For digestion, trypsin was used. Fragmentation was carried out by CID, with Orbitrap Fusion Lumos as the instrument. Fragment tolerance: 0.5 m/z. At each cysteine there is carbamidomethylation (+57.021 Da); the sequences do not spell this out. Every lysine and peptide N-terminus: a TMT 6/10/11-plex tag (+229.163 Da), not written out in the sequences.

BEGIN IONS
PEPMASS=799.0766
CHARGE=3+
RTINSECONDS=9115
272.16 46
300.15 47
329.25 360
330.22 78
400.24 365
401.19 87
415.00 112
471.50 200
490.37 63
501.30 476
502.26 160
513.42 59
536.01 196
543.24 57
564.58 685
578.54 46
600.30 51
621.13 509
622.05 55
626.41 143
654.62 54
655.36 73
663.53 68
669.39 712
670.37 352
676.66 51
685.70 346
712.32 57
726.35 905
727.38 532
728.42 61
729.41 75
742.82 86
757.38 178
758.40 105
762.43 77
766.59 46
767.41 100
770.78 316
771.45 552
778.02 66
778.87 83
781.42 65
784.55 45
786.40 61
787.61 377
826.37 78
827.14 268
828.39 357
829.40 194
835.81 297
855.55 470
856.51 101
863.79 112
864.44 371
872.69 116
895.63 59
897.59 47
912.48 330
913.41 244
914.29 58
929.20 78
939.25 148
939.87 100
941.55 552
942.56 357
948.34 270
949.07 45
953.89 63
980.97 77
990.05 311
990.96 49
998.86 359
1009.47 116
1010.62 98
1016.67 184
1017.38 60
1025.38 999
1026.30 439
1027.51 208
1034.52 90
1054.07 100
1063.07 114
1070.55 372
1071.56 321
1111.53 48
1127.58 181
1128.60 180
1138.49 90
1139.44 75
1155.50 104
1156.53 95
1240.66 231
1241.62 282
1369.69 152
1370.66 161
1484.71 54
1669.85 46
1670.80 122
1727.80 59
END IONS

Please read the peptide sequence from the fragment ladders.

The precursor at m/z 799.0766, charge 3+, has a neutral mass of 2394.208 Da.

Reading the y ions from the C-terminus, with water plus a proton (19.018) as the start:
y2 272.16: +253.14 = a gap, perhaps P + R
y3 329.25: +57.09 = G
y4 400.24: +70.99 = A
y5 501.30: +101.06 = T
y7 669.39: +168.09 = a gap, perhaps A + P
y8 726.35: +56.96 = G
y9 855.55: +129.20 = E
y10 912.48: +56.93 = G
y12 1155.50: +243.02 = a gap, perhaps D + Q, or E + N, or G + W, or R + S
MH+ exceeds the last y ion by 1239.72, corresponding to a gap (residues unknown)

Stepping through the b ions from the N-terminus, beginning from a proton (1.007):
b(n) 513.42: +512.41 = a gap, perhaps P + W, after taking off the terminal +229.16
b(n) 626.41: +112.99 = L/I
b(n) 757.38: +130.97 = M
b(n) 828.39: +71.01 = A
b(n) 941.55: +113.16 = L/I
b(n) 1070.55: +129.00 = E
b(n) 1127.58: +57.03 = G
b(n) 1240.66: +113.08 = L/I
b(n) 1369.69: +129.03 = E
b(n) 1669.85: +300.16 = a gap, perhaps H + Y, or N + W

Given the precursor mass, the b ion at 1369.69 and the y ion at 912.48 break bonds that are 114.05 apart: N

Together the steps give (512.41 Da)LMALEGLENGEG(168.09 Da)TAG(253.14 Da), with each open stretch written as its mass. Any L could be I.

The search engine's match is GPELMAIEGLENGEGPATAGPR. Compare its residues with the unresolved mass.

Gap 512.41 -> (+229.16)-GPE (512.280)
Gap 168.09 -> PA (168.090)
Gap 253.14 -> PR (253.154)
Whole peptide: calculated 2394.205 Da, measured 2394.208.

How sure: 99%
Matched peaks: 272.16 [y2], 329.25 [y3], 400.24 [y4], 501.30 [y5], 669.39 [y7], 726.35 [y8], 855.55 [y9], 912.48 [y10], 1155.50 [y12], 578.54 [y12^2], 663.53 [y14^2], 784.55 [y16^2], 513.42 [b3], 626.41 [b4], 757.38 [b5], 828.39 [b6], 941.55 [b7], 471.50 [b7^2], 1070.55 [b8], 536.01 [b8^2], 1127.58 [b9], 1240.66 [b10], 1369.69 [b11], 685.70 [b11^2], 742.82 [b12^2], 770.78 [b13^2], 1669.85 [b14], 835.81 [b14^2], 863.79 [b15^2], 948.34 [b17^2], 998.86 [b18^2], 1009.47 [y11-NH3], 1138.49 [y12-NH3], 939.25 [b17-H2O^2], 729.41 [a5], 401.19 [y4 isotope], 502.26 [y5 isotope], 670.37 [y7 isotope], 727.38 [y8 isotope], 758.40 [b5 isotope], 829.40 [b6 isotope], 856.51 [y9 isotope], 913.41 [y10 isotope], 942.56 [b7 isotope], 1071.56 [b8 isotope], 1139.44 [y12-NH3 isotope], 1156.53 [y12 isotope], 1370.66 [b11 isotope]